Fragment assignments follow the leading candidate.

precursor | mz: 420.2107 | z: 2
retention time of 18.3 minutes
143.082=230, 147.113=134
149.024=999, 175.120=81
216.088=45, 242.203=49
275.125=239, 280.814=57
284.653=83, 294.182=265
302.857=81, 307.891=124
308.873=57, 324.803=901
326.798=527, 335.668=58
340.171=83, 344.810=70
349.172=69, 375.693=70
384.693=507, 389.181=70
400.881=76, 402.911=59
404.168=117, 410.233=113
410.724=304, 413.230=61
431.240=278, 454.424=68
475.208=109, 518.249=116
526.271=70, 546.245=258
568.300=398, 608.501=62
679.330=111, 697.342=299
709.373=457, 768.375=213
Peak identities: y1 = 147.113, y2 = 294.182, y3 = 431.240, y4 = 568.300, y4^2+ = 284.653, y5 = 697.342, y5^2+ = 349.172, y6 = 768.375, y6^2+ = 384.693, b2 = 143.082, b5 = 546.245, y3-H2O = 413.230, y5-H2O = 679.330, y5-H2O^2+ = 340.171, a5 = 518.249, int EHH = 404.168, int AEHH = 475.208
Ranked matches:
- AAEHHFK - high, 99%
PTMs: none | Elemental formula: C38H54N12O10 | Precursor mass error: -2.1 ppm | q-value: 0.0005 | Residues the ladder does not order: none

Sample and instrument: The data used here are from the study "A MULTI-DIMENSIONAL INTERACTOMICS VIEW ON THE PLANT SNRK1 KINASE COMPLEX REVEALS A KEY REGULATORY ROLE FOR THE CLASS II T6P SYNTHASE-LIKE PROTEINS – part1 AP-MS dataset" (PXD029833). Species of origin: Arabidopsis thaliana. Digestion enzyme: trypsin.